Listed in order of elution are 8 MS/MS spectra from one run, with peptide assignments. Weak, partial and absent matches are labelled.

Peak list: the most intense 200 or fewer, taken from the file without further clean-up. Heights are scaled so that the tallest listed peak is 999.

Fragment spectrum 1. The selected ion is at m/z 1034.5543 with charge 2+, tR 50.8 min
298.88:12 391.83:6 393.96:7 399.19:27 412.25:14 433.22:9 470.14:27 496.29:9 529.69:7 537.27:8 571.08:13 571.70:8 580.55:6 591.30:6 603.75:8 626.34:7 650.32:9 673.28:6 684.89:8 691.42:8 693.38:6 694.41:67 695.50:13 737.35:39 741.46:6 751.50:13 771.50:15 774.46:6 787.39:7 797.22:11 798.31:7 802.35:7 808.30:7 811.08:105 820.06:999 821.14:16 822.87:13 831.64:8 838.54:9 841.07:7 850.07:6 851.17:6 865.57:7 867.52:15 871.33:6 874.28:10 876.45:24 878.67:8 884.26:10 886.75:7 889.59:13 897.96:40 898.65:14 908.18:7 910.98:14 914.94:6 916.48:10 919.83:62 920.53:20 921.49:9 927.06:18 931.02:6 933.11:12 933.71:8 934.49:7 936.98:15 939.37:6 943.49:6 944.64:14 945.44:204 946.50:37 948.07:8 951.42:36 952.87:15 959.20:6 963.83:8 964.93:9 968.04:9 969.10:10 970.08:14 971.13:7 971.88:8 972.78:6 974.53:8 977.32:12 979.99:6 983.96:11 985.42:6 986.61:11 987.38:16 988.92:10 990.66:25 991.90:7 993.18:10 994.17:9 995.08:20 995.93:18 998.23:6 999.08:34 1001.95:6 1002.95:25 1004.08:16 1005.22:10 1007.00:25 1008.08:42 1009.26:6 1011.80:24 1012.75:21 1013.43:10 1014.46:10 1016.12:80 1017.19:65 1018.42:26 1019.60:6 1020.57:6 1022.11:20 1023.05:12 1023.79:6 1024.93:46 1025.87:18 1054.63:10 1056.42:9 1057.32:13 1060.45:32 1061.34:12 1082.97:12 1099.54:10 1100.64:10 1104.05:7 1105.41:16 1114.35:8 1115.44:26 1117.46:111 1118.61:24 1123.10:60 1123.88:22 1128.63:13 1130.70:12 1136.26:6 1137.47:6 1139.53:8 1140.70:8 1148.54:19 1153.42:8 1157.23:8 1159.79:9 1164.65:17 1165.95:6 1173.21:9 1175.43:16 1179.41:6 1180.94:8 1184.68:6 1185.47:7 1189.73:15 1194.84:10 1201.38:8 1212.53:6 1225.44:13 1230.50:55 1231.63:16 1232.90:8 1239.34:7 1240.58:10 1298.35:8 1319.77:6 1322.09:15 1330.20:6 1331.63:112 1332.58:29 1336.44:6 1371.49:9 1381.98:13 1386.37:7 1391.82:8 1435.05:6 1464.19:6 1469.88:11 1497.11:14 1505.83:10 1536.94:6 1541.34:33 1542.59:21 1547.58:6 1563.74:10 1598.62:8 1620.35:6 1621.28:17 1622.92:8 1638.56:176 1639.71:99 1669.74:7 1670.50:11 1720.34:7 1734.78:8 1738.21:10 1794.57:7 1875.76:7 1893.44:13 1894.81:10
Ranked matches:
1) TQSLPPITLGN(+0.98)NFLTASHR | highly likely
Interpreted peaks:
- 399.19: y3
- 470.14: y4
- 945.44: y8
- 1060.45: y9
- 1117.46: y10
- 1230.50: y11
- 1331.63: y12
- 820.06: y15++
- 876.45: y16++
- 919.83: y17++
- 737.35: b7
- 951.42: b9
- 811.08: y15-H2O++
- 946.50: y8 13C
- 1061.34: y9 13C
- 1118.61: y10 13C
- 1231.63: y11 13C
- 1332.58: y12 13C

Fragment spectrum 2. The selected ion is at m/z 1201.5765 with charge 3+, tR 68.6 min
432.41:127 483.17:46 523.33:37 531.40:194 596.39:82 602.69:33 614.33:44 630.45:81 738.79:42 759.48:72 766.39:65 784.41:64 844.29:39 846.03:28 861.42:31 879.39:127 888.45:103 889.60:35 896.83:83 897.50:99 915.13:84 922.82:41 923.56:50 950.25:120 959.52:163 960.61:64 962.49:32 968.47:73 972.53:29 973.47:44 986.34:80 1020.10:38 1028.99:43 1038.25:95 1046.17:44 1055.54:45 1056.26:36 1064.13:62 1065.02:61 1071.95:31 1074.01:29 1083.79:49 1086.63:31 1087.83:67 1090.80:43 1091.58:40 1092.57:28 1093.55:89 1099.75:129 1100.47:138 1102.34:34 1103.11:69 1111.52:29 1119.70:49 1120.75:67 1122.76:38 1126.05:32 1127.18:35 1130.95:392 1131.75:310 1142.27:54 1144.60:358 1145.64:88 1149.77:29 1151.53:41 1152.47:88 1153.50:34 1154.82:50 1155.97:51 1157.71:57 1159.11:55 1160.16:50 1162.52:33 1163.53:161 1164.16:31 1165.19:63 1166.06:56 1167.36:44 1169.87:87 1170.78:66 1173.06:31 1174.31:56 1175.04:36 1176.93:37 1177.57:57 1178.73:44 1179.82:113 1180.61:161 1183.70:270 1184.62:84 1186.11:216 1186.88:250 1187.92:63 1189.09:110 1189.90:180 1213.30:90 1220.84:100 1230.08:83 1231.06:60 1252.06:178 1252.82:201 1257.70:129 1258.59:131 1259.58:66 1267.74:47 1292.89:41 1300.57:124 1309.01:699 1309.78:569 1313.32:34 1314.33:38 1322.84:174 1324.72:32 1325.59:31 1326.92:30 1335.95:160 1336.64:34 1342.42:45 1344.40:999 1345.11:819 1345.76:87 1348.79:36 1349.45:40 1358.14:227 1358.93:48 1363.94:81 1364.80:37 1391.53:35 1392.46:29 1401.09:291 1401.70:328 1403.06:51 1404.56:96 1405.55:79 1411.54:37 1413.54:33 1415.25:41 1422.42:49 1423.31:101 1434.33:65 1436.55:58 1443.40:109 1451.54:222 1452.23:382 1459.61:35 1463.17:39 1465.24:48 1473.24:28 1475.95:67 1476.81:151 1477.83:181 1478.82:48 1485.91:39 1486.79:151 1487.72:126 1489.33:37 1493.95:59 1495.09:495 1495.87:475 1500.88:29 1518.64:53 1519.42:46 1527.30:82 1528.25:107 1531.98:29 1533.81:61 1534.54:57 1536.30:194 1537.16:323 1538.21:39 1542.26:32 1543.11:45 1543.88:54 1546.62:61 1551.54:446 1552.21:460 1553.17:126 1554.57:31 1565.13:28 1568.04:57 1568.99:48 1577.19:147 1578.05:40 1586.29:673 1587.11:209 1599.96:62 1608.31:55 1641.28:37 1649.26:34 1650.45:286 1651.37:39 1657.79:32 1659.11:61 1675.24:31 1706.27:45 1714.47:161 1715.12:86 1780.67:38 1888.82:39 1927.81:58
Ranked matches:
1) ASGATILSTLANLEGEETFEAAM(+15.99)LGQAEEVVQER with a sodium ion in place of a proton (+21.982 Da) (unlocalised) | highly likely
Interpreted peaks:
- 432.41: y3
- 531.40: y4
- 630.45: y5
- 759.48: y6
- 888.45: y7
- 959.52: y8
- 1144.60: y10
- 1257.70: y11
- 1404.56: y12
- 1038.25: y18++
- 1130.95: y20++
- 1252.06: y22++
- 1309.01: y23++
- 1344.40: y24++
- 1401.09: y25++
- 1451.54: y26++
- 1495.09: y27++
- 1552.21: y28++
- 614.33: b7
- 1657.79: b17
- 1230.08: b24++
- 1258.59: b25++
- 1322.84: b26++
- 1358.14: b27++
- 1537.16: b30++
- 1586.29: b31++
- 1715.12: b33++
- 596.39: b7-H2O
- 897.50: b10-H2O
- 1100.47: b12 or b22++
- 889.60: y7 13C
- 960.61: y8 13C
- 1145.64: y10 13C
- 1405.55: y12 13C

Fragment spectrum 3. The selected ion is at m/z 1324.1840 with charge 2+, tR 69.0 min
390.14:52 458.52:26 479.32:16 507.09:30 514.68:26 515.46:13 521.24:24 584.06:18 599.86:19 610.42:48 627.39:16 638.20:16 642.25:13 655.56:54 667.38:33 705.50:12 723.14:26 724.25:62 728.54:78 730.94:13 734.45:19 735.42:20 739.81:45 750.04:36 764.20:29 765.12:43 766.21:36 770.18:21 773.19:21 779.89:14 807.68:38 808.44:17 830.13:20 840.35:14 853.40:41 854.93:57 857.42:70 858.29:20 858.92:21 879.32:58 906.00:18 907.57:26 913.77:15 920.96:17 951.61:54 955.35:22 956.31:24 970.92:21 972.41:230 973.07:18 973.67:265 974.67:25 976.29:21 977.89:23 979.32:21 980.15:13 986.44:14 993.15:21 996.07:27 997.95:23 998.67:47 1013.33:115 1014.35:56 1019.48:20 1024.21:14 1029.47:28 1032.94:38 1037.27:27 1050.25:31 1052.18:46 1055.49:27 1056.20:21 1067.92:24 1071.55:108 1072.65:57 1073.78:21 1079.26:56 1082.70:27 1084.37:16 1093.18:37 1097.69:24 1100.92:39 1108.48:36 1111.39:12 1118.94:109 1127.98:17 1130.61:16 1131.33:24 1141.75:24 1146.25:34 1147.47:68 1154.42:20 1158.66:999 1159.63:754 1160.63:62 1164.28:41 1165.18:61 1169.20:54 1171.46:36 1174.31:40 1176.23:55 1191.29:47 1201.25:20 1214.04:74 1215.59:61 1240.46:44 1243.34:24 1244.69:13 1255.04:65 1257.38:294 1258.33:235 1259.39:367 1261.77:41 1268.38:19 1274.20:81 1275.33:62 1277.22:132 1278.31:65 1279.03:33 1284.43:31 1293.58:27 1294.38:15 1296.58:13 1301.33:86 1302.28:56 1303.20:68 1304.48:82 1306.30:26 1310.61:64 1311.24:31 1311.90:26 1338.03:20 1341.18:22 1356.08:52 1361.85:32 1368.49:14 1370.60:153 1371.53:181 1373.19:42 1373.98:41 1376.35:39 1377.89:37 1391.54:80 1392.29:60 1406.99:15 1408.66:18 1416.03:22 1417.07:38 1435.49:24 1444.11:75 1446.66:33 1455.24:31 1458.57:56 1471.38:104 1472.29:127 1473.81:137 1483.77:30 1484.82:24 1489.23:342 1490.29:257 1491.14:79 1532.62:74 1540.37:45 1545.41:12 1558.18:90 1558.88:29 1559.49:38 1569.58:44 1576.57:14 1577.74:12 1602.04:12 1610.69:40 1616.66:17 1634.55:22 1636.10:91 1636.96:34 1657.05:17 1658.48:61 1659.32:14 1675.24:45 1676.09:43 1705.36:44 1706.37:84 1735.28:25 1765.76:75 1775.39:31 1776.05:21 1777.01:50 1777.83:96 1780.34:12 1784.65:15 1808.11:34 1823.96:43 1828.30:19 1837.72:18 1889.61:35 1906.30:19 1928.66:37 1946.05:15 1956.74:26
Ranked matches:
1) INALTAASEAAC(+47.98)LIVSVDETIKNPR | highly likely
Interpreted peaks:
- 857.42: y7
- 972.41: y8
- 1071.55: y9
- 1158.66: y10
- 1257.38: y11
- 1370.60: y12
- 1483.77: y13
- 1118.94: y21++
- 1013.33: b11
- 1164.28: b12
- 1277.22: b13
- 955.35: y8-NH3
- 724.25: b8-H2O
- 1147.47: b12-NH3
- 1259.39: b13-H2O
- 858.29: y7 13C
- 1014.35: b11 13C
- 1072.65: y9 13C
- 1159.63: y10 13C
- 1258.33: y11 13C
- 1278.31: b13 13C
- 1484.82: y13 13C

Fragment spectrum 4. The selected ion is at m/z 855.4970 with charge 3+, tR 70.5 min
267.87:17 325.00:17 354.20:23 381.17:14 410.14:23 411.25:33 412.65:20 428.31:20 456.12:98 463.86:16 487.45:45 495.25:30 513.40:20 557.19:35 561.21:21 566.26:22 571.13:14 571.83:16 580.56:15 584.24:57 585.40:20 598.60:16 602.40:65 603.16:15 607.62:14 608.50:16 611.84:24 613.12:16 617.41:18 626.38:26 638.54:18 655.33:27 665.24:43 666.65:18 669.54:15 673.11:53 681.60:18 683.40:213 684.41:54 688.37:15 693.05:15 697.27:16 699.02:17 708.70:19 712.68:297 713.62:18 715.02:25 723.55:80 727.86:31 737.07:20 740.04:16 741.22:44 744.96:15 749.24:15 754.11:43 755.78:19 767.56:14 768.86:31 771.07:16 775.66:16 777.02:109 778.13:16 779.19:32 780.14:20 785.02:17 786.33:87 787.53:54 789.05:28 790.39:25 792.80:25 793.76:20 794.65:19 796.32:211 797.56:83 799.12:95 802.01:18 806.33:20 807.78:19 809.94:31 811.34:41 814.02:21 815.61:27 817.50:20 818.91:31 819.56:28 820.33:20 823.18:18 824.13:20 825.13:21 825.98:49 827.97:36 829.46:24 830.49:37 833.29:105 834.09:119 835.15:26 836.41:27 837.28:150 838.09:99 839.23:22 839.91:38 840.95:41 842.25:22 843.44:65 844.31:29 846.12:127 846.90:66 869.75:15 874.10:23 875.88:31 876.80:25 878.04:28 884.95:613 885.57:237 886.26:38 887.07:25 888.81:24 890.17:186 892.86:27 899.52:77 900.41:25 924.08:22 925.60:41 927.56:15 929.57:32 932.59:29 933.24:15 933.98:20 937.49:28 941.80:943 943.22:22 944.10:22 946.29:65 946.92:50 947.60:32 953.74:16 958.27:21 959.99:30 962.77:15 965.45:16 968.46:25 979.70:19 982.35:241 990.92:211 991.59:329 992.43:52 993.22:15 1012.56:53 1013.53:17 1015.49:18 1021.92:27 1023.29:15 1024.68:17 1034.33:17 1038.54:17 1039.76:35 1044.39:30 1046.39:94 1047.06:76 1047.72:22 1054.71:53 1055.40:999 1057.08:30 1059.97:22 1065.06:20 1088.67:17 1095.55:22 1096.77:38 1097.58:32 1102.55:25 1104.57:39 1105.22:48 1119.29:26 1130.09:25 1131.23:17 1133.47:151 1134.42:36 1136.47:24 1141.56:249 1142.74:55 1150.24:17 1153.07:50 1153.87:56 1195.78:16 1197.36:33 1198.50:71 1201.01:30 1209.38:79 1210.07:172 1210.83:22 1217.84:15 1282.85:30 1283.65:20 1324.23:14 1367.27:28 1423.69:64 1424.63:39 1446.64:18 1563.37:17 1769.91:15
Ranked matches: no reliable match

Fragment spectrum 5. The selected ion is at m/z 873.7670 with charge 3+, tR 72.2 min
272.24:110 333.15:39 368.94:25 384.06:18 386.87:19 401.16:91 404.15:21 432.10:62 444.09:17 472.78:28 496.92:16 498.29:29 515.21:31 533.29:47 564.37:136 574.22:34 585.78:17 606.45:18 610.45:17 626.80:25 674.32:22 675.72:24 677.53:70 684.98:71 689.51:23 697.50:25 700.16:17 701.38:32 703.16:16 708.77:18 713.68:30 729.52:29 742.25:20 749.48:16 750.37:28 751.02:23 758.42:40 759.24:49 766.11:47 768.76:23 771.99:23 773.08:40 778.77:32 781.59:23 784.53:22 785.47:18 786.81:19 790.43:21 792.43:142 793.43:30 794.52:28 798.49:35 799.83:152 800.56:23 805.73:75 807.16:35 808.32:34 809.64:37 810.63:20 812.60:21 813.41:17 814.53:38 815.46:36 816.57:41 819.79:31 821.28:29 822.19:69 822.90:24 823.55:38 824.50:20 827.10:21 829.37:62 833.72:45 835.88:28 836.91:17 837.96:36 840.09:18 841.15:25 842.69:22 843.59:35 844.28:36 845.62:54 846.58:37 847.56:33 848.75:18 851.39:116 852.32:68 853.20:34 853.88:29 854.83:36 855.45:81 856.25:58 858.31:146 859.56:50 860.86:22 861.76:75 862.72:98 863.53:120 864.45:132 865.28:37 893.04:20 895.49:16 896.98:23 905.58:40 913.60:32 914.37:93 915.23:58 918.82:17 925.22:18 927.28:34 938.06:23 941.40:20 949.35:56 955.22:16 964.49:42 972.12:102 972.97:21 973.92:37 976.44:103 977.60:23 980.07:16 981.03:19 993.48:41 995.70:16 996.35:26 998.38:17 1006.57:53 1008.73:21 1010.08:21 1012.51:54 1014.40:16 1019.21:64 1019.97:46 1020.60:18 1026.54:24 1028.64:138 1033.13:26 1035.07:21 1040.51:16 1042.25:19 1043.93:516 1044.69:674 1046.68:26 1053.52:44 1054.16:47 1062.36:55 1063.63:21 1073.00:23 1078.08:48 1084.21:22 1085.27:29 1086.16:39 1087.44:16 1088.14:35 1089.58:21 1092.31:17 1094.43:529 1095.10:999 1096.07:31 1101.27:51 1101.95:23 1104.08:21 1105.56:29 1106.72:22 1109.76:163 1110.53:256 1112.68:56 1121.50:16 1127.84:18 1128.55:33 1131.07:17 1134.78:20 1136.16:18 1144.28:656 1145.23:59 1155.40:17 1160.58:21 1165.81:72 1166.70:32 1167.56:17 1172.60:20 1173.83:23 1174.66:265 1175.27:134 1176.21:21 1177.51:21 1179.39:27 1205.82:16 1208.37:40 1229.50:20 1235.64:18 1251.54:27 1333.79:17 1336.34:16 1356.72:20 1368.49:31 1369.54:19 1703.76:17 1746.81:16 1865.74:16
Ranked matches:
1) FGQVTPM(+15.99)EVDILFQLADLYEPR + a sodium ion in place of a proton (+21.982 Da) (site open) | highly likely
Interpreted peaks:
- 272.24: y2
- 401.16: y3
- 564.37: y4
- 792.43: y6
- 863.53: y7
- 976.44: y8
- 1043.93: y17++
- 1094.43: y18++
- 1144.28: y19++
- 333.15: b3
- 533.29: b5
- 914.37: b16++
- 972.12: b17++
- 1028.64: b18++
- 1110.53: b19++
- 1174.66: b20++
- 793.43: y6 13C
- 977.60: y8 13C

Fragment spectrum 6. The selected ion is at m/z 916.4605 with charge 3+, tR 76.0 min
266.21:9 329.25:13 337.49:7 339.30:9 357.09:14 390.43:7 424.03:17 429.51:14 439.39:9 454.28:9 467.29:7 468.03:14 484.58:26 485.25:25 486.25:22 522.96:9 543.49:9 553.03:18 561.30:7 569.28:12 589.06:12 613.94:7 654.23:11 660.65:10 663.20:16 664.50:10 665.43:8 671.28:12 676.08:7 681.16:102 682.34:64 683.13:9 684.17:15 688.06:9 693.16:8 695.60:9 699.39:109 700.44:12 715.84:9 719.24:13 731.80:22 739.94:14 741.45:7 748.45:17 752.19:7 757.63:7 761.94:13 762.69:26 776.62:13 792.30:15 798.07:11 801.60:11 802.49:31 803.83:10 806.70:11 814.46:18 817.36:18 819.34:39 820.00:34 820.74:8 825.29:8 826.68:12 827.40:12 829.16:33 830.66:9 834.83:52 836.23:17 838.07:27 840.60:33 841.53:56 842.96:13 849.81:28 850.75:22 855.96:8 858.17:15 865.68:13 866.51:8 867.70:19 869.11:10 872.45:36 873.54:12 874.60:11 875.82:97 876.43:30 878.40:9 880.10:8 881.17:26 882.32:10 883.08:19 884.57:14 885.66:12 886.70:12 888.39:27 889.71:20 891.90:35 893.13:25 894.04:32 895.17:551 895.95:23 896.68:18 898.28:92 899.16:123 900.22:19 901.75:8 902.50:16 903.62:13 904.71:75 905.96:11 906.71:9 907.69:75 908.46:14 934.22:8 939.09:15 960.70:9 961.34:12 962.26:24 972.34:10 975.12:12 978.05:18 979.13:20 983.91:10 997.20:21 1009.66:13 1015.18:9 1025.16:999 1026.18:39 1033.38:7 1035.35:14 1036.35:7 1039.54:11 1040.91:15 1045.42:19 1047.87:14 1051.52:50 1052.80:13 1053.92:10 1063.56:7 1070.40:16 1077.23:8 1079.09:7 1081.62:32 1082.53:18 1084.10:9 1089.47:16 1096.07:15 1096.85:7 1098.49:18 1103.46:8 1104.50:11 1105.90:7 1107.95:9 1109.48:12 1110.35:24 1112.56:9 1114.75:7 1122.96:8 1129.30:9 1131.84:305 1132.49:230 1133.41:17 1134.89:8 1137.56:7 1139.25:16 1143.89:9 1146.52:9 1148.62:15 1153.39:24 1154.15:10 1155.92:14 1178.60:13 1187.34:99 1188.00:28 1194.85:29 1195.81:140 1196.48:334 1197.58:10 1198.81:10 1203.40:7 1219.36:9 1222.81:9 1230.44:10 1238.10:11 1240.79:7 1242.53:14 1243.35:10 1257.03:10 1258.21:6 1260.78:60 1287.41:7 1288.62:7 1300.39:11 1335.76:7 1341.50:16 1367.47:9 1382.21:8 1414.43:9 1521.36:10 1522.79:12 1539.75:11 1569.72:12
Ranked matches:
1) GGIEQTIC(+47.98)M(+15.99)LDGVFAFVLLDTANKK | highly likely
Interpreted peaks:
- 819.34: y15++
- 875.82: y16++
- 1025.16: y18++
- 1081.62: y19++
- 1131.84: y20++
- 1196.48: y21++
- 1260.78: y22++
- 485.25: b5
- 699.39: b7
- 997.20: b9
- 1110.35: b10
- 1187.34: y21-H2O++
- 681.16: b7-H2O
- 700.44: b7 13C

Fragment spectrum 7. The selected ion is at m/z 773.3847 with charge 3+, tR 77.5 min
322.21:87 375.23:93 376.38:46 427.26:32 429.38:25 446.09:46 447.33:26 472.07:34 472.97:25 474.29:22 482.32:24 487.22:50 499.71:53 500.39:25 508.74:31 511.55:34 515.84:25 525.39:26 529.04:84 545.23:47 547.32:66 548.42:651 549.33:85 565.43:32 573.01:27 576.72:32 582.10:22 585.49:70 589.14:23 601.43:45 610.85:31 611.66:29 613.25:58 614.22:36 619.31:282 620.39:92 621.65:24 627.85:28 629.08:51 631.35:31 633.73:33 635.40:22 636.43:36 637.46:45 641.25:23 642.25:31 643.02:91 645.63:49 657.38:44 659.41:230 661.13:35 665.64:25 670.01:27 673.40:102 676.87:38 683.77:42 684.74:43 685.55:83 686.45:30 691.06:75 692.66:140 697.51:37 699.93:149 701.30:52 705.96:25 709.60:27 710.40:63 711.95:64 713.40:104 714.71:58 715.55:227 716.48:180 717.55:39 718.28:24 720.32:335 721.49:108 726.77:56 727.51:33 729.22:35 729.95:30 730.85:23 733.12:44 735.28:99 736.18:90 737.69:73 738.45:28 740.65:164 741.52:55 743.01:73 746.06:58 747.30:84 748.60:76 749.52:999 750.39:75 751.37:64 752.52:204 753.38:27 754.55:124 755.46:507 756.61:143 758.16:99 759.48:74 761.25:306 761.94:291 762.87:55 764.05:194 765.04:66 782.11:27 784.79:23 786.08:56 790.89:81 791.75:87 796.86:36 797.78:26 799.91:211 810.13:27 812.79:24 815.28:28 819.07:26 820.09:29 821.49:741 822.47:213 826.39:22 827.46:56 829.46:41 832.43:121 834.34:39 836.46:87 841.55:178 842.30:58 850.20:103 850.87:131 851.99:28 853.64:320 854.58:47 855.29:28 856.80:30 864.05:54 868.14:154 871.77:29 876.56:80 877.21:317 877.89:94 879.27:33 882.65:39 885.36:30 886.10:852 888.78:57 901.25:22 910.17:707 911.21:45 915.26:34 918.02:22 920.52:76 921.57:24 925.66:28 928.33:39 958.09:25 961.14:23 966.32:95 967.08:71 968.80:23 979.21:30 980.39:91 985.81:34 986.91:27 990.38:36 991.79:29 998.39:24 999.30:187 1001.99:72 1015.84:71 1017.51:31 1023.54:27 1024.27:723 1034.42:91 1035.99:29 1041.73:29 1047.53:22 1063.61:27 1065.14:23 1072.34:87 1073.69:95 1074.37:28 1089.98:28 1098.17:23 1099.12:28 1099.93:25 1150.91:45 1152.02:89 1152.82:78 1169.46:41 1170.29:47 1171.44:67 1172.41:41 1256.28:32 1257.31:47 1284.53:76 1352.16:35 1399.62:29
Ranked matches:
1) GDVDILM(+15.99)EFLLNVTTAPEFR with a sodium ion in place of a proton (+21.982 Da); the site is not settled | highly likely
Interpreted peaks:
- 322.21: y2
- 548.42: y4
- 619.31: y5
- 720.32: y6
- 821.49: y7
- 920.52: y8
- 1034.42: y9
- 853.64: y14++
- 910.17: y15++
- 1024.27: y17++
- 1073.69: y18++
- 613.25: b6
- 643.02: b11++
- 699.93: b12++
- 749.52: b13++
- 799.91: b14++
- 850.87: b15++
- 886.10: b16++
- 999.30: b18++
- 740.65: b13-H2O++
- 790.89: b14-H2O++
- 841.55: b15-H2O++
- 877.21: b16-H2O++
- 549.33: y4 13C
- 620.39: y5 13C
- 721.49: y6 13C
- 822.47: y7 13C
- 921.57: y8 13C

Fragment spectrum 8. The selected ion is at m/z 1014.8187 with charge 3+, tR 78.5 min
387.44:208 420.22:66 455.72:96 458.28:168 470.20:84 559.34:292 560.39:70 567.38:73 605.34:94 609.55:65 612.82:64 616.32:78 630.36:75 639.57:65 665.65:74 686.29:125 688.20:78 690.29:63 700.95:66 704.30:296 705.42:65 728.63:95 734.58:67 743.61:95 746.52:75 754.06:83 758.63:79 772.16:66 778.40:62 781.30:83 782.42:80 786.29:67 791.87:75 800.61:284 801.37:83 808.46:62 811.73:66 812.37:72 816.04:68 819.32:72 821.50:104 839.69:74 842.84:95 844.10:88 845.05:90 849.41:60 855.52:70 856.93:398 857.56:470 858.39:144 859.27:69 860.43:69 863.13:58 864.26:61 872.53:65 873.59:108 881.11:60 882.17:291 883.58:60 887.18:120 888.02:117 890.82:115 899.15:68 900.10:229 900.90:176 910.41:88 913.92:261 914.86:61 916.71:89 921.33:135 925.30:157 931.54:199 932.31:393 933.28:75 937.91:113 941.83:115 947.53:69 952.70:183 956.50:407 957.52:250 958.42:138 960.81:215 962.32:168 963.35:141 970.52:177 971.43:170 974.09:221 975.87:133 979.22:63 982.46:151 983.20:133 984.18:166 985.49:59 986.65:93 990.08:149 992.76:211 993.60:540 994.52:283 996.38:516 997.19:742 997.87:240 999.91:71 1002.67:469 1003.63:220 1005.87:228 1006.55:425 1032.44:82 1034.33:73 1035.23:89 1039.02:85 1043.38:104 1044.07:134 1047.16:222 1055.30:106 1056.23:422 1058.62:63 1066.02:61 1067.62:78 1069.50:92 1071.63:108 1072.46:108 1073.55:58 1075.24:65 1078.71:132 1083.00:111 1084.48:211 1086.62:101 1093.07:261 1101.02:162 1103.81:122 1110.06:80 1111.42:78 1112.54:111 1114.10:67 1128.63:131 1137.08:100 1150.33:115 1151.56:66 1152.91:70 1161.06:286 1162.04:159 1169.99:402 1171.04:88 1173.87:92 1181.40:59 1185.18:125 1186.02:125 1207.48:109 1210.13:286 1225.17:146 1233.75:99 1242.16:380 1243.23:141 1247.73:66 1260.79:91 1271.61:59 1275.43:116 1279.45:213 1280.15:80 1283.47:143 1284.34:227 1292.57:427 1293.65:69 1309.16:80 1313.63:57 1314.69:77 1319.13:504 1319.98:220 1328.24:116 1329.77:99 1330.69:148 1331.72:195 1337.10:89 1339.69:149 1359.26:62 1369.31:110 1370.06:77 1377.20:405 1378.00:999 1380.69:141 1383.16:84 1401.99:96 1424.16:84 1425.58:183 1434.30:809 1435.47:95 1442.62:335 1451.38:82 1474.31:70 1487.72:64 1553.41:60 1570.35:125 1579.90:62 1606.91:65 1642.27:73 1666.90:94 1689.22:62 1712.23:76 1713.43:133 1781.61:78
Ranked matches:
1) GDSSEEVDLTM(+15.99)VYQAASNGDVNALTAVIR isolated at M+1 | about even
2) GDSSEEVDLTM(+15.99)VYQAASN(+0.98)GDVNALTAVIR | less likely
A deamidated peptide is hard to tell from a heavier isotope of the unmodified one.
Interpreted peaks for the first candidate:
- 458.28: y4
- 559.34: y5
- 743.61: y7
- 857.56: y8
- 956.50: y9
- 1071.63: y10
- 1128.63: y11
- 1329.77: y13
- 700.95: y14++
- 800.61: y16++
- 882.17: y17++
- 931.54: y18++
- 1112.54: y21++
- 1169.99: y22++
- 704.30: b7
- 819.32: b8
- 932.31: b9
- 1279.45: b12
- 1442.62: b13
- 821.50: b15++
- 856.93: b16++
- 1043.38: b20++
- 1093.07: b21++
- 1242.16: b24++
- 1292.57: b25++
- 1328.24: b26++
- 1378.00: b27++
- 1434.30: b28++
- 686.29: b7-H2O
- 1319.13: b26-H2O++
- 560.39: y5 13C
- 705.42: b7 13C
- 858.39: y8 13C
- 933.28: b9 13C

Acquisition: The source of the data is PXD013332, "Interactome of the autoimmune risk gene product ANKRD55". The sample derives from Homo sapiens. Sample conditions: strain: HEK293; material: cells; genotype: overexpression of FLAG-ANKRD55 isoform 001; extract: total protein extract, FLAG immunoprecipitate; method: nanoLC-MS/MS, LTQ Orbitrap XL, DDA CID. Proteins were digested with trypsin. Ion dissociation was performed by CID. MS2 resolution: low (0.5 m/z tolerance).